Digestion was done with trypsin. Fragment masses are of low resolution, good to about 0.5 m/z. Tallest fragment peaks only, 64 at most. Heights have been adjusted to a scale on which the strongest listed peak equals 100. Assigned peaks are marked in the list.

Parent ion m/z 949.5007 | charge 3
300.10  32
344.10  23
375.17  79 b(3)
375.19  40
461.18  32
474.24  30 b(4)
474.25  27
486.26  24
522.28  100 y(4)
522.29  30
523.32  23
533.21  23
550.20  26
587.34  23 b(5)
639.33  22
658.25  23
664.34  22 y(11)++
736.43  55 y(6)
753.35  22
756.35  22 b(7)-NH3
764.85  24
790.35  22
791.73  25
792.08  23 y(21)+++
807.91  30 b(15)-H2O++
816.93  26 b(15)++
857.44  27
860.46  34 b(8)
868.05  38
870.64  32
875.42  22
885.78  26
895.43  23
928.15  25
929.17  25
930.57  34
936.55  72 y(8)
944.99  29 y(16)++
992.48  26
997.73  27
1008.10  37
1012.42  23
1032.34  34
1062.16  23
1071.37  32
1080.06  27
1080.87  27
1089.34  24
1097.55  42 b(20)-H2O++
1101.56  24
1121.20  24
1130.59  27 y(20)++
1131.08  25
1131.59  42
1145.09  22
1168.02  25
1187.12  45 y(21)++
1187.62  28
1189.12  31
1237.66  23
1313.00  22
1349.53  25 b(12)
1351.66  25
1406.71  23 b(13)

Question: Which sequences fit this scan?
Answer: IFNVLGESVDKM[Oxidation]GLIDYSITLPIHR
ID confidence: 99%

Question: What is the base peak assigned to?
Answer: The annotation at m/z 522.28 is y(4), which stands for the last 4 residues (PIHR), charge 1+.

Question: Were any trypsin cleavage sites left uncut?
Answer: The sequence shows 1: after K11.